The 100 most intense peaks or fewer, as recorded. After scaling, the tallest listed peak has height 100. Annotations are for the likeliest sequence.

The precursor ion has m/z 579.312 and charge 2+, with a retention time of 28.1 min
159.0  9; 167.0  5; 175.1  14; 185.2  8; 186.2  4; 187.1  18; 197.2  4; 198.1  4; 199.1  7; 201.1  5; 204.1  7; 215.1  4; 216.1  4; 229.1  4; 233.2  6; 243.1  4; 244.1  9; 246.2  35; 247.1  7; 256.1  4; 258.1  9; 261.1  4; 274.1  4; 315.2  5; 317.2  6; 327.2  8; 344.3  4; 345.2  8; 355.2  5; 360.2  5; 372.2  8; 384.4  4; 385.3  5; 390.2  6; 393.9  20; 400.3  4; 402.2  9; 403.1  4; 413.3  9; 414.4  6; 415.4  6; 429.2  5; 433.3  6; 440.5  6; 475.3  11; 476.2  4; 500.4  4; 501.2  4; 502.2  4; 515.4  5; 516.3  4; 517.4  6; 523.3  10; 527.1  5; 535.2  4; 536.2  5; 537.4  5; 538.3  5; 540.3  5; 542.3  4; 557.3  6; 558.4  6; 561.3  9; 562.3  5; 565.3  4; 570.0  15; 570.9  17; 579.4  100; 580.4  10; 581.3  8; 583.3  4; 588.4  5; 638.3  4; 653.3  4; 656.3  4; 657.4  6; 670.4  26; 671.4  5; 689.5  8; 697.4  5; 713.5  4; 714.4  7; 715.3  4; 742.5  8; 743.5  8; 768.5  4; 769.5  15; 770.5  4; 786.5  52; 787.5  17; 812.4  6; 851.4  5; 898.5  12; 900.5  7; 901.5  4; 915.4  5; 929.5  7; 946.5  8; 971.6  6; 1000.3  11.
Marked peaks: 786.5 -> y8, 393.9 -> y8^2+, 187.1 -> b2, 787.5 -> y8 13C, 769.5 -> y8-NH3, 475.3 -> y5, 258.1 -> b3, 159.0 -> a2, 372.2 -> b4, 689.5 -> y7, 345.2 -> y7^2+, 204.1 -> y2, 900.5 -> y9, 971.6 -> y10, 317.2 -> y3, 588.4 -> y6, 355.2 -> b4-NH3, 901.5 -> y9 13C, 476.2 -> y5 13C, 400.3 -> y4-H2O, 768.5 -> y8-H2O, 770.5 -> y8-NH3 13C
Candidate peptides:
1. GEANPTIGTLGK, 99%
Formula: C49H84N14O18
Calculated monoisotopic mass: 1156.6088 Da
Explained intensity: 28%
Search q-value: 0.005
Observed mass: 1156.609 Da
Order not fixed by the main ion series: G1-E2, G8-T9, G11-K12

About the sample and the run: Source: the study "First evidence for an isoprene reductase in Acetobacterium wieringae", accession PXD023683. The sample: organism: enrichment culture (Acetobacterium wieringae and Comamonas sp.); material: cells; medium: H2/bicarbonate minimal medium; treatment: no isoprene; time: 10 days. The proteins were cleaved with trypsin. Instrument and fragmentation method: Orbitrap Fusion Lumos, HCD. MS2 resolution: low (0.5 m/z tolerance).